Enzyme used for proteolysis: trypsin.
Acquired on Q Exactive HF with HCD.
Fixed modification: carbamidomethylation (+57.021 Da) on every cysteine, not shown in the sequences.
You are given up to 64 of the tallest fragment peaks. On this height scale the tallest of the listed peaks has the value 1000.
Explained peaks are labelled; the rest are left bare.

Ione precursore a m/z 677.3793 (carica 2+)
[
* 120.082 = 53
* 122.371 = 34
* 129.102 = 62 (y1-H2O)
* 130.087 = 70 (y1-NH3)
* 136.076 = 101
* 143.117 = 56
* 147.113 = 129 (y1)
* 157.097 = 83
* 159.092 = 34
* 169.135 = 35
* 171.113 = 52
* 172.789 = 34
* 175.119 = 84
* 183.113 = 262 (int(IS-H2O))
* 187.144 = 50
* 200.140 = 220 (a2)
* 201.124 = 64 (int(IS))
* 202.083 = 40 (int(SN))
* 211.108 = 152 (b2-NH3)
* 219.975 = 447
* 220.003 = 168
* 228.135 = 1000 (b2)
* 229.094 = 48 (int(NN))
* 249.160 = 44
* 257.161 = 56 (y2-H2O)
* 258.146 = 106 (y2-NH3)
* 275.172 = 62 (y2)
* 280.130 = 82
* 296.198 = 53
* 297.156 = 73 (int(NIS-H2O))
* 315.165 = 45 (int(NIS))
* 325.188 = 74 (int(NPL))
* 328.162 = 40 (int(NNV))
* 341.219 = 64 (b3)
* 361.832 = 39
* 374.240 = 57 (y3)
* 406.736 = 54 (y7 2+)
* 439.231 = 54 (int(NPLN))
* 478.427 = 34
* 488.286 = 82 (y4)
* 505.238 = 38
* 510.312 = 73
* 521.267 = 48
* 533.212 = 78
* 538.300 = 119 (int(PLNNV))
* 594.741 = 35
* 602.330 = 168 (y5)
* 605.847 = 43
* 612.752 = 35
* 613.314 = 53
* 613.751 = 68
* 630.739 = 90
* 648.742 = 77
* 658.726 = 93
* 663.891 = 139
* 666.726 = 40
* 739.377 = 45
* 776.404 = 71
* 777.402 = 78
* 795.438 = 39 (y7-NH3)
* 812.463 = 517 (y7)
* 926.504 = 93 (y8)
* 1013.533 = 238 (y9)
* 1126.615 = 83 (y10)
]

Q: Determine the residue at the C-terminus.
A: K, lysine.

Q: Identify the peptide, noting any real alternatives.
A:
1) LNISNPLNNVQK, 99%

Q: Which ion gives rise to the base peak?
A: The ion b2 gives the peak at m/z 228.135; it corresponds to the first 2 residues (LN), charge 1+.

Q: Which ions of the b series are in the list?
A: b2 and b3.

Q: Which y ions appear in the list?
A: y1, y2, y3, y4, y5, y7, y8, y9 and y10.